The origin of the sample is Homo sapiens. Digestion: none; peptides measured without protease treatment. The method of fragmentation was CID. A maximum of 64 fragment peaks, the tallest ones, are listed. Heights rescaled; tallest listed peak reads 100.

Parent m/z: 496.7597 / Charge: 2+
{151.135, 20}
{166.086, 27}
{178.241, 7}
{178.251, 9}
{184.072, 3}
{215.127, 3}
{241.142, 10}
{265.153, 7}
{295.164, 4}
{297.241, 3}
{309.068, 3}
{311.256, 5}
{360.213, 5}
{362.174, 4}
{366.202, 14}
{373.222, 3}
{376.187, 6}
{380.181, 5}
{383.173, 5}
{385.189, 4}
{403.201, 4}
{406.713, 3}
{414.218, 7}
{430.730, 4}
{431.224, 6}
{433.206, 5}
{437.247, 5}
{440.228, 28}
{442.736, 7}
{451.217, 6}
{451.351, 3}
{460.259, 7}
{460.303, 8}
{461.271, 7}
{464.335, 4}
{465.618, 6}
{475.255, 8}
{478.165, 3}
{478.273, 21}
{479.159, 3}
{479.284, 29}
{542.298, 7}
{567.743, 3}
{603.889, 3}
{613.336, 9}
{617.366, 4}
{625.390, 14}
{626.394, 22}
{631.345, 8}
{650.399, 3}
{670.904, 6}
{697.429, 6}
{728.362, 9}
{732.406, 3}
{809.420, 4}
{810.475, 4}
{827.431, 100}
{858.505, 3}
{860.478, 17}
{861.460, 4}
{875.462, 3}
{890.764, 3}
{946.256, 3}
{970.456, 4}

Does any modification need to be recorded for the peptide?
The answer is no.

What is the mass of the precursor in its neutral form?
A neutral mass of 991.505 Da follows from (m/z − 1.00728) × 2.

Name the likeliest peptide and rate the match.
MPSILADVF - 99%

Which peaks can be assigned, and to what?
mz,ion
166.086,y1 +F
265.153,y2 +V
380.181,y3 +D
451.217,y4 +A
542.298,b5
613.336,b6 +A
728.362,b7 +D
827.431,b8 +V
362.174,y3-H2O
433.206,y4-H2O
809.420,b8-H2O

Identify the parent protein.
THO complex subunit 2 (THOC2, Q8NI27), residues 80 to 88.

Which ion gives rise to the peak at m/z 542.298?
m/z 542.298: b5, the first 5 residues (MPSIL), charge 1+.

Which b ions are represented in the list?
b5, b6, b7 and b8.

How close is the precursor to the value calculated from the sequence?
0.0 ppm, based on a calculated m/z of 496.7597.